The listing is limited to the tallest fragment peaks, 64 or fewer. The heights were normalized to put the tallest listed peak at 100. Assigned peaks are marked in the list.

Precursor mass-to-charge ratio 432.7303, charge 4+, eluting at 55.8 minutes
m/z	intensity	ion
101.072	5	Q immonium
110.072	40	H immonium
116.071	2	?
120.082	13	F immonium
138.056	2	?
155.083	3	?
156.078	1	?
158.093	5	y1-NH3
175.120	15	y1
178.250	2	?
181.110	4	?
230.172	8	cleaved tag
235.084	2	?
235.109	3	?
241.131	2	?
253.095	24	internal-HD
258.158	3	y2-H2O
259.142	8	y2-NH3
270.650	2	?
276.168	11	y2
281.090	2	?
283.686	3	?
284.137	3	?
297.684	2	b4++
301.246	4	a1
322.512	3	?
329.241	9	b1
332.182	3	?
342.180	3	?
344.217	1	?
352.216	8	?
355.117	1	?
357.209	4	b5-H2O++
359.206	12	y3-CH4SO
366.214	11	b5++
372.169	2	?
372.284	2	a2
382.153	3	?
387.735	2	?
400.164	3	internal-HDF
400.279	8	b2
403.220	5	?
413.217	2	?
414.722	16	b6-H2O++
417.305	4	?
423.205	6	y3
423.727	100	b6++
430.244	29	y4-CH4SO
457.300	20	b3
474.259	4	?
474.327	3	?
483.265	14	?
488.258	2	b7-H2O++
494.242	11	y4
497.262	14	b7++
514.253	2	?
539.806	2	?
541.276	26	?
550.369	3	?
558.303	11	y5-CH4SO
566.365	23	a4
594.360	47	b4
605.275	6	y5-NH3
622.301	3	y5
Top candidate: [TMT6plex]-VAGHHDFIQAM[Oxidation]TR
Assignment confidence: 99%
Runners-up: none found
PTMs: a TMT 6/10/11-plex tag on the N-terminus and oxidation on M11; Elemental formula: C72[13C]4H119N22[15N]O21S; Calculated mass: 1726.8776 Da; Mass error: +8.4 ppm; Share of listed intensity explained: 79%; Bonds covered: 12 of 12; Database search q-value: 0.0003; Neutral mass: 1726.892 Da; Cleavage: one end was not made by the enzyme

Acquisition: Sample species: Desulfitobacterium hafniense DCB-2. Recorded for this sample: strain: DCB-2; material: cells; extract: OFF-Gel peptide fraction; fraction: 10. Cleaved with trypsin. The instrument in this experiment was Orbitrap Fusion Lumos; ions were fragmented by HCD.